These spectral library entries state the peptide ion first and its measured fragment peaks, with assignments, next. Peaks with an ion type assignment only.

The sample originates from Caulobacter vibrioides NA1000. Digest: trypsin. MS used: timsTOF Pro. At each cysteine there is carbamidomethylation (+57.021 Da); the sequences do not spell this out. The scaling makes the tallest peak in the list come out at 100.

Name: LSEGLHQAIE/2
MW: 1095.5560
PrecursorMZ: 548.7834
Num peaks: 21
266.124 4 int. HQ
387.192 4 b4
436.231 3 int. GLHQ
460.242 4 y4
483.240 3 y9-H2O(2+)
540.271 4 precursor-NH3(2+)
597.300 24 y5
710.389 4 y6
747.379 3 b7-H2O
750.392 7 y7-NH3
765.391 26 b7
767.405 14 y7
808.436 4 a8
818.416 11 b8-H2O
836.424 100 b8
878.434 9 y8-H2O
896.446 37 y8
921.511 26 a9
931.492 5 b9-H2O
949.502 37 b9
983.476 34 y9
Probability: 0.99